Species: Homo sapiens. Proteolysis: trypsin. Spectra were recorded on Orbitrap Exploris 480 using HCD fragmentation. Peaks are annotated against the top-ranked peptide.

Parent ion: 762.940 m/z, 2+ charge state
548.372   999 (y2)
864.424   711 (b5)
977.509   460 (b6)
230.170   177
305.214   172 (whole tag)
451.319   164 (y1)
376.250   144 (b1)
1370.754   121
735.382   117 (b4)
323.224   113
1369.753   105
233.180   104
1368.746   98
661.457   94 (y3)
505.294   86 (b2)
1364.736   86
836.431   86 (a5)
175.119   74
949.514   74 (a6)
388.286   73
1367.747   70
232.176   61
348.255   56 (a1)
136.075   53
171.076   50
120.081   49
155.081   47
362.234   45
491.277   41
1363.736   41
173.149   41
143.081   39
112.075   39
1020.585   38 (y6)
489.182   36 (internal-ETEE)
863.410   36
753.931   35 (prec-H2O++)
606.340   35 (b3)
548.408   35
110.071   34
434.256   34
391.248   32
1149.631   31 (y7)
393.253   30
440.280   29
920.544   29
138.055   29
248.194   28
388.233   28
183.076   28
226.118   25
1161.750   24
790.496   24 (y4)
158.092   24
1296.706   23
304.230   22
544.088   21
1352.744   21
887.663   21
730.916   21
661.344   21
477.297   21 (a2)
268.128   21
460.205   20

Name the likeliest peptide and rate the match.
[TMTpro]-AETEEIPK[TMTpro], 99%

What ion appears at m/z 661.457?
Peak at m/z 661.457, assigned y3: the last 3 residues (IPK), charge 1+.

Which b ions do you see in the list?
b1, b2, b3, b4, b5 and b6.

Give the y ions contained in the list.
y1, y2, y3, y4, y6 and y7.